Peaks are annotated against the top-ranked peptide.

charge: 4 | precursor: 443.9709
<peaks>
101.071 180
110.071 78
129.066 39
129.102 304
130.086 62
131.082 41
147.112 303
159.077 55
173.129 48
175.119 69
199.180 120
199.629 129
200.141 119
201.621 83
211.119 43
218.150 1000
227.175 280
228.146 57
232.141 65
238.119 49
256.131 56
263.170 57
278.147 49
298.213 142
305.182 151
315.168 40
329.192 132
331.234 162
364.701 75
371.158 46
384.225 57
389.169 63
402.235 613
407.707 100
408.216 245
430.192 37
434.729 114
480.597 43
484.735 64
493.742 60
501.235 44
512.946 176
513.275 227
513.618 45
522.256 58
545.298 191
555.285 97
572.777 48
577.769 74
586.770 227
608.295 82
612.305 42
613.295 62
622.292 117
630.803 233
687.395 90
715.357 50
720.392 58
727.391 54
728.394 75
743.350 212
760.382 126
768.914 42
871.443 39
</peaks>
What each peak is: y1 +K (147.112), y2 +A (218.150), y3 +S (305.182), y4 +P (402.235), y4(2+) (201.621), b2 +AR (228.146), b3 +T (329.192), b5 +PE (555.285), b5(2+) (278.147), b6 +G (612.305), b7 +M (743.350), b8 +K (871.443), b9(2+) +D (493.742), b10(2+) +G (522.256), b11(2+) +E (586.770), b12(2+) +A (622.292), y1-H2O (129.102), y1-NH3 (130.086), y2-H2O (200.141), y4-H2O (384.225), y5-NH3 (513.275), y11-NH3(2+) (572.777), b2-NH3 (211.119), b9-H2O(2+) (484.735), b11-H2O(2+) (577.769), a7 (715.357), int. SA-CO (131.082), int. SA (159.077), int. PSA-H2O (238.119), int. PSA (256.131), int. KDGE (430.192), immonium Q (101.071)
Sequence: ARTPEGMKDGEAQPSAK (confident, 99%)
Mods: none
Chemical formula: C72H121N23O27S
Error: +1.2 ppm
Explained intensity: 60%
Bonds covered: 14 of 16
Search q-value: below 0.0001
Protein match: Efflux transporter, RND family, MFP subunit (Amuc_2041, B2UP80)
Protein positions: 403-419
Taxon: Akkermansia muciniphila
Measured neutral mass: 1771.854 Da
Residues the ladder does not order: A1-R2, P4-E5

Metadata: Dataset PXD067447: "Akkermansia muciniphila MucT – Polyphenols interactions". The sample material stems from Akkermansia muciniphila ATCC BAA-835. Proteins were proteolysed with trypsin. Fragmentation: HCD; instrument: Orbitrap Exploris 480.